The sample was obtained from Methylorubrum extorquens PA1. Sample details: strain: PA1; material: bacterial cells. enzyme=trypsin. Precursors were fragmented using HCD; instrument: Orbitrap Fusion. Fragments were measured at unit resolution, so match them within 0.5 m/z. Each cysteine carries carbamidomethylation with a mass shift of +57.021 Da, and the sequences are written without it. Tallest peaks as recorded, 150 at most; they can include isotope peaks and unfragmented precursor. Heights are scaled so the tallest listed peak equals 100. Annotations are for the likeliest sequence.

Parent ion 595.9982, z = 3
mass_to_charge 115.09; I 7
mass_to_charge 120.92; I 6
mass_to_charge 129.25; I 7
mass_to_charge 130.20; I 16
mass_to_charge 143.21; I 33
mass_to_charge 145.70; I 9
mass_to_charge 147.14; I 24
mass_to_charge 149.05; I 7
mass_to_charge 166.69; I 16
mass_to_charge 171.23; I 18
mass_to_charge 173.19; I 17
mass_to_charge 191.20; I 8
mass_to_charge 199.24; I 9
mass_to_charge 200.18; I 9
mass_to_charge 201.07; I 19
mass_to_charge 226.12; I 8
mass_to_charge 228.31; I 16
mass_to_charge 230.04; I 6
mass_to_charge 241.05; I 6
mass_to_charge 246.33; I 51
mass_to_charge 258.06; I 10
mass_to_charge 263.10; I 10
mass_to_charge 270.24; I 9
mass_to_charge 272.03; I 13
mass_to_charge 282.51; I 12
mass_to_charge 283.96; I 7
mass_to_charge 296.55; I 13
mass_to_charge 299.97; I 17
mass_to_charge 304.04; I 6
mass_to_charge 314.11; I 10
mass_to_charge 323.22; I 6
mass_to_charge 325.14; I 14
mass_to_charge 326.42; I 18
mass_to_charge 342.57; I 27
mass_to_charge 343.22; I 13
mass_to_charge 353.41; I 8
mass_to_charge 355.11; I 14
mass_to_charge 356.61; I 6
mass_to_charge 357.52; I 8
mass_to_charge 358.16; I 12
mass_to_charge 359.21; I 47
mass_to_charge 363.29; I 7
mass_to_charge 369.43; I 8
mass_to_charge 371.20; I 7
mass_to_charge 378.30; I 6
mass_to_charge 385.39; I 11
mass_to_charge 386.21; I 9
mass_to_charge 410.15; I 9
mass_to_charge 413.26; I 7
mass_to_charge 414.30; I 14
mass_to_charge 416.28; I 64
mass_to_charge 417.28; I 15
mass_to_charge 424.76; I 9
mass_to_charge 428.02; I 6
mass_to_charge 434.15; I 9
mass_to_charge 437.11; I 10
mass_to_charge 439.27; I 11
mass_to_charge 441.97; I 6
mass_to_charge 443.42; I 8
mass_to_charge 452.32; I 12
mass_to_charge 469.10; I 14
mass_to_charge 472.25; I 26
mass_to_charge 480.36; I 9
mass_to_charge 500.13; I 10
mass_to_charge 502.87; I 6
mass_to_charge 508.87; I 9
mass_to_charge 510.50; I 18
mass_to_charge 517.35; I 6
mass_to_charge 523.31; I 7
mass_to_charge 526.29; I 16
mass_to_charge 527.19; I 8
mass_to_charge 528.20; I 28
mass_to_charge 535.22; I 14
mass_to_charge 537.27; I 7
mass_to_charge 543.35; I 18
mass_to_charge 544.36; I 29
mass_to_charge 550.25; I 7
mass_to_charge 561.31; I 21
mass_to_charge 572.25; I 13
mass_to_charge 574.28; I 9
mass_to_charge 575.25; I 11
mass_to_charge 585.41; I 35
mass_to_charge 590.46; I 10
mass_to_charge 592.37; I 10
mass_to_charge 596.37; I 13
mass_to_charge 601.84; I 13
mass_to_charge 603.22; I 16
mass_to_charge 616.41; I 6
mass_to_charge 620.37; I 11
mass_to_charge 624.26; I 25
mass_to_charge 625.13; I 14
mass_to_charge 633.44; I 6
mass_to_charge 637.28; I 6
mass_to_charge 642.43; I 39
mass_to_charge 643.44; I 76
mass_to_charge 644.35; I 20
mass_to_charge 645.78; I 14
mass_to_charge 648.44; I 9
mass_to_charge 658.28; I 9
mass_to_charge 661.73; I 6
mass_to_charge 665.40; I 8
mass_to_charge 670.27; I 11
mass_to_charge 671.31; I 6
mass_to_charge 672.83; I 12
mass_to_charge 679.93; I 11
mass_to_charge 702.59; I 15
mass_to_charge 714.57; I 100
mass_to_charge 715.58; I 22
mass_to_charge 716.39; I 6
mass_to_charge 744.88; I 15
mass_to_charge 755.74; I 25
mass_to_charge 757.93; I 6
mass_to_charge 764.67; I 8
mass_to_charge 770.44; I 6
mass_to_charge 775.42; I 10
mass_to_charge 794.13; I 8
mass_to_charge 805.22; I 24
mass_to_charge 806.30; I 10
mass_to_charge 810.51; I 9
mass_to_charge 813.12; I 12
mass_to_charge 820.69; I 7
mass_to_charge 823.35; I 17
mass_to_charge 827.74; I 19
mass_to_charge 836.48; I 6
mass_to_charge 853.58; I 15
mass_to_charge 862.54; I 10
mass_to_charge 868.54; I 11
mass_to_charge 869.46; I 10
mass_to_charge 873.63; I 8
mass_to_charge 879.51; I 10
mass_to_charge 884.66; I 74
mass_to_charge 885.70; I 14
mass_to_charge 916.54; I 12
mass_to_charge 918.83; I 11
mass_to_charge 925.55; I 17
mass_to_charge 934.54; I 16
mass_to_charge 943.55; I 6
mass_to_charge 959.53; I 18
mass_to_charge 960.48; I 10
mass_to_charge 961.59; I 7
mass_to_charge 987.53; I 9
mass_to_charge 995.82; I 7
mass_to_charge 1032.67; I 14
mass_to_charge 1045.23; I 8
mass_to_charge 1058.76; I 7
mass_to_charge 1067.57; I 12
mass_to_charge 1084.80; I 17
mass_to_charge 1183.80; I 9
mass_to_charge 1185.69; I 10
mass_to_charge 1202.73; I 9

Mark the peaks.
147.14 is y1 | 246.33 is y2 | 359.21 is y3 | 416.28 is y4 | 544.36 is y5 | 643.44 is y6 | 884.66 is y9 | 1084.80 is y11 | 1183.80 is y12 | 592.37 is y12^2 | 603.22 is b6 | 959.53 is b10 | 480.36 is b10^2 | 820.69 is b17^2 | 129.25 is y1-H2O | 201.07 is b2-H2O | 472.25 is b5-H2O | 585.41 is b6-H2O | 191.20 is a2 | 714.57 is y7 or b15^2 | 417.28 is y4 M+1 | 644.35 is y6 M+1 | 885.70 is y9 M+1 | 960.48 is b10 M+1

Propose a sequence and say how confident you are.
MSVGDIVAEGLAVQGLVK 99%

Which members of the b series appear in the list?
b6, b10 and b17.

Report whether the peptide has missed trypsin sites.
There are none.